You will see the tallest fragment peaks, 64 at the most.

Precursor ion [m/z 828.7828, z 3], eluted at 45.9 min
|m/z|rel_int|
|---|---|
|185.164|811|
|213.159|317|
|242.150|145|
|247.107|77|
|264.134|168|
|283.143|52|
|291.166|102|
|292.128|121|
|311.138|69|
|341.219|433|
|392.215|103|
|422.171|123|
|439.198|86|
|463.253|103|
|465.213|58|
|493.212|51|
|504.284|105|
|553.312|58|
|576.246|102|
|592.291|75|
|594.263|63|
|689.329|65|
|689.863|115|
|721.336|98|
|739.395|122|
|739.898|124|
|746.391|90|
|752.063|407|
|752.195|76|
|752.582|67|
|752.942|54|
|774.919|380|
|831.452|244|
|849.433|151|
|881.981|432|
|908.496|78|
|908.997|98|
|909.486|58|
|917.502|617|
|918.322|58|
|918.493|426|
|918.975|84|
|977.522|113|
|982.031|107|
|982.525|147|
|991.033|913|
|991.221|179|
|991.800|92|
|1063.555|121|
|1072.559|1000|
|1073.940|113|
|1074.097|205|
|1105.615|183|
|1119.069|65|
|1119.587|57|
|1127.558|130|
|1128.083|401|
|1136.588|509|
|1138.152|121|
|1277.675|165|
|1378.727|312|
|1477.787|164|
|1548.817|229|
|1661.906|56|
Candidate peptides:
#1 VIQYFATIAVTGDKKKEEATSGK, 0.99
Modifications: none; Elemental formula: C111H182N28O36; Error: -0.2 ppm; Explained intensity: 81%; Bonds covered: 18 of 22; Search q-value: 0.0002
Identified fragments: {"291.166": "y3", "392.215": "y4", "463.253": "y5", "592.291": "y6", "721.336": "y7", "849.433": "y8", "977.522": "y9", "1105.615": "y10", "553.312": "y10++", "1277.675": "y12", "1378.727": "y13", "689.863": "y13++", "1477.787": "y14", "739.395": "y14++", "1548.817": "y15", "774.919": "y15++", "1661.906": "y16", "831.452": "y16++", "881.981": "y17++", "917.502": "y18++", "991.033": "y19++", "1072.559": "y20++", "1136.588": "y21++", "213.159": "b2", "341.219": "b3", "504.284": "b4", "908.496": "y18-H2O++", "908.997": "y18-NH3++", "982.031": "y19-H2O++", "982.525": "y19-NH3++", "1063.555": "y20-H2O++", "1128.083": "y21-NH3++", "918.493": "b8-H2O", "185.164": "a2", "242.150": "int(IQ)", "264.134": "int(QY-CO)", "283.143": "int(YF-CO)", "292.128": "int(QY)", "311.138": "int(YF)", "439.198": "int(QYF)", "739.898": "y14++ isotope"}

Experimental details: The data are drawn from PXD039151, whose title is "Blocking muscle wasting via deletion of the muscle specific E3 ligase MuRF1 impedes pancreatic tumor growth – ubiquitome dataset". Organism: Mus musculus. Sample details: material: tibialis anterior muscle (pooled); extract: diGly (K-ε-GG) ubiquitin remnant peptide enrichment. Digestion enzyme: trypsin. The instrument in this experiment was Orbitrap Fusion Lumos; ions were fragmented by HCD.